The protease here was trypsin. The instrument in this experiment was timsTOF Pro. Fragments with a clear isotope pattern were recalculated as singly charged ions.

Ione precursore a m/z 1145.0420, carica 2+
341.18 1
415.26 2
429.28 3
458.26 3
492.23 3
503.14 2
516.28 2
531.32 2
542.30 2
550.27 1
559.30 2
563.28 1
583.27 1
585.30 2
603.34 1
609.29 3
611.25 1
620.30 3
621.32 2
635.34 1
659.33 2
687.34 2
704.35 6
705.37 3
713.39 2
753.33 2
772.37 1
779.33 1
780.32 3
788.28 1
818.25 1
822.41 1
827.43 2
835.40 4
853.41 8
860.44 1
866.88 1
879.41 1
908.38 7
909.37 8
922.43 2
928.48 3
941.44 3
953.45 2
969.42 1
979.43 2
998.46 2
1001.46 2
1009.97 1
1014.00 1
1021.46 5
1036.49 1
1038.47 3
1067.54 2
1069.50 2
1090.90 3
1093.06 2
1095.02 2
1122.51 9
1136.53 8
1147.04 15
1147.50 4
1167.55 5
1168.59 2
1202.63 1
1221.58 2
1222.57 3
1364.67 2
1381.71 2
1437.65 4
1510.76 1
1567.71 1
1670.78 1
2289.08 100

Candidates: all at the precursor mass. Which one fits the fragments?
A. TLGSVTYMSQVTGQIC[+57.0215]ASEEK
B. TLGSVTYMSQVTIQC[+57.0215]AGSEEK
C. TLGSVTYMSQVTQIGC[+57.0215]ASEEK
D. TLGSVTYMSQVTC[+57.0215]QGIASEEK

Best fit: B
The b and y ions that match come to 9 for A, 12 for B, 10 for C and 9 for D.

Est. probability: 99%
Assigned peaks:
ion	m/z
parent	2289.08
y10	1122.51
parent-NH3²⁺	1136.53
b8	853.41
y8	908.38
y9	1021.46
b8-H2O	835.40
y4	492.23
b5	458.26
y6	620.30
y7	780.32
a6	531.32
b13	1381.71
b6	559.30
b9-H2O	922.43
b13-NH3	1364.67
y11	1221.58
b4-H2O	341.18
y14	1567.71